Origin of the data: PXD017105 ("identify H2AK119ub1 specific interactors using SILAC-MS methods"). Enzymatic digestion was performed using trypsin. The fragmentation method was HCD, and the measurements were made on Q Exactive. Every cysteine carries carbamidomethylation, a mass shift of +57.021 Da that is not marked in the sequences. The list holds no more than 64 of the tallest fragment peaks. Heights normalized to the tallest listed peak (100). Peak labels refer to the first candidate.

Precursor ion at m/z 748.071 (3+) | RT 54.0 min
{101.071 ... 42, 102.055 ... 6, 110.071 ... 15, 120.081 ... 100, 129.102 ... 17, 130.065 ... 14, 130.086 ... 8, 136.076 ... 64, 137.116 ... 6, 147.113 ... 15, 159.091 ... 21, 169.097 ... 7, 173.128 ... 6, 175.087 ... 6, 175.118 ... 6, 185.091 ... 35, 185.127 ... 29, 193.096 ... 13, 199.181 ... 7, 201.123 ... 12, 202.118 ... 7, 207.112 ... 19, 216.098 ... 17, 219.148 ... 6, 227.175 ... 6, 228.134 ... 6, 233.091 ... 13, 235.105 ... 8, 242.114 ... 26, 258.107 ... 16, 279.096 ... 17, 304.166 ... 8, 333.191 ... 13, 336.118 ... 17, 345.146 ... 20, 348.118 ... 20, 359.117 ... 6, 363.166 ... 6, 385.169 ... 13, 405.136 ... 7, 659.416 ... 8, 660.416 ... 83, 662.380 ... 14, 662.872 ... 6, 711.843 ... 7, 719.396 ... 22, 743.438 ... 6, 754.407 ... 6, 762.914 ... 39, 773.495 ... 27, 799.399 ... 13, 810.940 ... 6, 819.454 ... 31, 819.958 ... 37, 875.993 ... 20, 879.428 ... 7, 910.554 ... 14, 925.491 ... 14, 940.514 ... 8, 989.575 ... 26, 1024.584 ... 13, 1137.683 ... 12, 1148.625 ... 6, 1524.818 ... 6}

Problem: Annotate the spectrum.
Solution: 185.127 -> y1+ +R[Label:13C(6)15N(4)] | 660.416 -> y5+ | 773.495 -> y6+ +L | 910.554 -> y7+ +H | 1024.584 -> y8+ +N | 1137.683 -> y9+ +L | 662.380 -> y11++ +GE | 719.396 -> y12++ +N | 1524.818 -> y13+ +S | 762.914 -> y13++ | 819.454 -> y14++ +L | 875.993 -> y15++ +L | 940.514 -> y16++ +E | 235.105 -> b2+ +FS | 363.166 -> b3+ +Q | 754.407 -> y13-NH3++ | 810.940 -> y14-NH3++ | 207.112 -> a2+ | 173.128 -> int. LS-CO | 199.181 -> int. LL-CO | 201.123 -> int. LS | 216.098 -> int. SQ | 227.175 -> int. LL | 228.134 -> int. LN | 258.107 -> int. QE | 101.071 -> imm Q | 102.055 -> imm E | 110.071 -> imm H | 120.081 -> imm F | 819.958 -> y14++ iso1

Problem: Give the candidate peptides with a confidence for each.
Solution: FSQELLSNGELNHLPLK[Label:13C(6)15N(2)]ER[Label:13C(6)15N(4)] (0.99)

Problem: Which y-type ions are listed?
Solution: y1, y5, y6, y7, y8, y9, y11, y12, y13, y14, y15 and y16.

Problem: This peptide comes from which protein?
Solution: Nucleolar transcription factor 1 (UBTF, P17480), residues 578 to 596.

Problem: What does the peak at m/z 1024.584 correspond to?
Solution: mz=1024.584; ion=y8+; description=the last 8 residues (NHLPLKER), charge 1+